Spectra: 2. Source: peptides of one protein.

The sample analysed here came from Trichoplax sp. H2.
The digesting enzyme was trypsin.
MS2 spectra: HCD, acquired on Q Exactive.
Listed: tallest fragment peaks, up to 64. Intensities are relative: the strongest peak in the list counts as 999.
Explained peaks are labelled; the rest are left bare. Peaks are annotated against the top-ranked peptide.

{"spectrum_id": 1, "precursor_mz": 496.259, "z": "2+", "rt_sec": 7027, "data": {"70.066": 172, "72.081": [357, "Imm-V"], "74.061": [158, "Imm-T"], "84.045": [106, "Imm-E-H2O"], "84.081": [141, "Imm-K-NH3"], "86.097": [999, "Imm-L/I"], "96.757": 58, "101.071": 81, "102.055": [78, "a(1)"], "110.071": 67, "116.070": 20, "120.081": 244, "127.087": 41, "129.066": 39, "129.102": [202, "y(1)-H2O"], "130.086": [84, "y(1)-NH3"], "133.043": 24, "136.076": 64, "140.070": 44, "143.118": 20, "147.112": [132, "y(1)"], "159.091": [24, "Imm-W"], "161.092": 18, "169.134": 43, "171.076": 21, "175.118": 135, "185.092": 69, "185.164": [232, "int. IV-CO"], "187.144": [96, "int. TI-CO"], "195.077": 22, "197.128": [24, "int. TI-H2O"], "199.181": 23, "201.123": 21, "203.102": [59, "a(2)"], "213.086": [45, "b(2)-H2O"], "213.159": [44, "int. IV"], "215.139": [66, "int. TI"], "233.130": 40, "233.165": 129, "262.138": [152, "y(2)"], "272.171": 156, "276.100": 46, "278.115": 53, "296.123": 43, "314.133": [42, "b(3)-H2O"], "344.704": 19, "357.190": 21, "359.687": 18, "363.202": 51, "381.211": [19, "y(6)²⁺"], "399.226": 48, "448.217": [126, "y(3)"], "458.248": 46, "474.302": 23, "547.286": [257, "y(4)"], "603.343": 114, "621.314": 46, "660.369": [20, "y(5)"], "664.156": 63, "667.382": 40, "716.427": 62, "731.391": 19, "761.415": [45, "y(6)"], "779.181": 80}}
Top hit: ETTIVWDK, confident, 99%

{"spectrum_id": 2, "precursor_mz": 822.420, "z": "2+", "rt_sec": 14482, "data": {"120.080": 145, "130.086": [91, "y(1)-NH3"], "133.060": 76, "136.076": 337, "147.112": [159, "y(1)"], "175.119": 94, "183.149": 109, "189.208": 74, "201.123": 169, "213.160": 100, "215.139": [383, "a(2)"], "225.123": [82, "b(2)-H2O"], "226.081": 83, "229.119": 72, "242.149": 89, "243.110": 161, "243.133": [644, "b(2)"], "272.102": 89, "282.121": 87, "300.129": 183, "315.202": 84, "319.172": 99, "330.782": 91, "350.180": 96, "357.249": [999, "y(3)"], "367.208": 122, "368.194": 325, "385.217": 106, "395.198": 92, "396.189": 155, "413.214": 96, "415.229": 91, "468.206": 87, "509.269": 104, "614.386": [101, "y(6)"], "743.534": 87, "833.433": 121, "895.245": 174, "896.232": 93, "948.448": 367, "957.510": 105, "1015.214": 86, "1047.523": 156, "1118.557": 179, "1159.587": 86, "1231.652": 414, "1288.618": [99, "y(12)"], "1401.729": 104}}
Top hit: ELLEAMNNDSGIPLK, confident, 99%

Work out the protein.
Probable glycerol kinase (TRIADDRAFT_20207, B3RIG4, Trichoplax adhaerens).

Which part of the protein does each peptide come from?
ETTIVWDK (91-98), ELLEAMNNDSGIPLK (403-417).

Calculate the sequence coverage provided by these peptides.
Sequence coverage is 4% (23 of 515 residues).